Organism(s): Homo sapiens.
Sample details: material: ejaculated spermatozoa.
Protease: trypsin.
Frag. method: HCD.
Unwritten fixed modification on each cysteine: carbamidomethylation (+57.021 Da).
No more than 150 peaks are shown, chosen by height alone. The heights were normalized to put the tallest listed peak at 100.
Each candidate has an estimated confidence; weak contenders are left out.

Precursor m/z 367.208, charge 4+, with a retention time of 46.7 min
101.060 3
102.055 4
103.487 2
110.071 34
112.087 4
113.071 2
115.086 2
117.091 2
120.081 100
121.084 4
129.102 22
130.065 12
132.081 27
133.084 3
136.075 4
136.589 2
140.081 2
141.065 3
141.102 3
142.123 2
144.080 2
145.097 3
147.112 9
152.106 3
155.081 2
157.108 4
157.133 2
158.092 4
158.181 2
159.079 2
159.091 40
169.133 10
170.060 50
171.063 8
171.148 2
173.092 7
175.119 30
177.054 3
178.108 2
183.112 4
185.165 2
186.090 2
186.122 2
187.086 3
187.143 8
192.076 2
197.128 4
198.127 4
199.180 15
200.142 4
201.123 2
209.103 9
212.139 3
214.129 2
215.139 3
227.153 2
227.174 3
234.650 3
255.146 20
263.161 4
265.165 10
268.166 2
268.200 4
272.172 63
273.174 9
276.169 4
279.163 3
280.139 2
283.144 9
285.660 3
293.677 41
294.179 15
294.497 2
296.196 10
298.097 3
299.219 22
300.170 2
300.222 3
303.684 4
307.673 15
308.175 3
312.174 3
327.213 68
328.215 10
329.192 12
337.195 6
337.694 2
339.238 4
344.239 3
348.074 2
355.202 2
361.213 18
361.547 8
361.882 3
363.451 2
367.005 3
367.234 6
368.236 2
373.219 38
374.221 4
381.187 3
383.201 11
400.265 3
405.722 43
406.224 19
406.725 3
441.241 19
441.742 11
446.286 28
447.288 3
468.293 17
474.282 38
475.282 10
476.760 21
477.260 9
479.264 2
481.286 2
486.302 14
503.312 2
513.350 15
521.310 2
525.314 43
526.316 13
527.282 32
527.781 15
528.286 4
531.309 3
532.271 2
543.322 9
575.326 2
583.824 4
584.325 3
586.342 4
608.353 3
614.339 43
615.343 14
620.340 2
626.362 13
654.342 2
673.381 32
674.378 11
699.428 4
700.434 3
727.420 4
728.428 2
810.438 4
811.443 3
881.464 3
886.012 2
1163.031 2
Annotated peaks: 175.119 [y1 +R], 272.172 [y2 +P], 136.589 [y2^2], 400.265 [y3 +K], 513.350 [y4 +L], 673.381 [y5 +C], 337.195 [y5^2], 810.438 [y6 +H], 405.722 [y6^2], 441.241 [y7^2 +A], 294.497 [y7^3], 476.760 [y8^2 +A], 527.282 [y9^2 +T], 583.824 [y10^2 +L], 300.170 [b2 +WL], 157.108 [y1-18], 158.092 [y1-17], 255.146 [y2-17], 280.139 [int. AAH], 339.238 [int. LKP], 381.187 [int. TAAH], 110.071 [imm H], 112.087 [imm R-17], 159.091 [imm W], 273.174 [y2 M+1], 337.694 [y5^2 M+1], 406.224 [y6^2 M+1], 406.725 [y6^2 M+2], 441.742 [y7^2 M+1], 477.260 [y8^2 M+1], 527.781 [y9^2 M+1], 528.286 [y9^2 M+2], 584.325 [y10^2 M+1], 811.443 [y6 M+1]
Putative peptide: WLLTAAHCLKPR
ID confidence: firm
Elemental formula: C67H108N20O15S | Calculated mass: 1464.8024 Da | Explained intensity: 31% | Bonds covered: 10 of 11 | Protein's organism: Homo sapiens | Order not fixed by the main ion series: W1-L2